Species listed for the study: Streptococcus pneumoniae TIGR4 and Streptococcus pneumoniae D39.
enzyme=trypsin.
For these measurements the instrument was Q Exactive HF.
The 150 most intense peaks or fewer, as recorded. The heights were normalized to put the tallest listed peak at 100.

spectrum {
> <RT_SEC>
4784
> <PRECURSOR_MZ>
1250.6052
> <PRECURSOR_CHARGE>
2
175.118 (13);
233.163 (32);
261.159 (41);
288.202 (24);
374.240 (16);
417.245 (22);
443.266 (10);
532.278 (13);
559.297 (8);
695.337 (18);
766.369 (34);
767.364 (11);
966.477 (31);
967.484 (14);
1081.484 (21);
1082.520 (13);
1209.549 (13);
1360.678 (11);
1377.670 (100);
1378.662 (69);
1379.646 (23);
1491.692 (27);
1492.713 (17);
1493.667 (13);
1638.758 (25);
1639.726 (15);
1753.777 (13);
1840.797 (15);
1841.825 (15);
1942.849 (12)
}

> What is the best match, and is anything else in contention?
FLIANTSDFNPAQDTVAYDELR
Match confidence: almost certain

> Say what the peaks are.
y12	1377.670
y12 iso1	1378.662
b2	261.159
y6	766.369
a2	233.163
y8	966.477
y13	1491.692
y14	1638.758
y2	288.202
y3	417.245
y5	695.337
b3	374.240
y16	1840.797
y8 iso1	967.484
y15	1753.777
y4	532.278
y10	1209.549
y1	175.118

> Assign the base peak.
Peak m/z 1377.670 -> y12: the last 12 residues (PAQDTVAYDELR), charge 1+.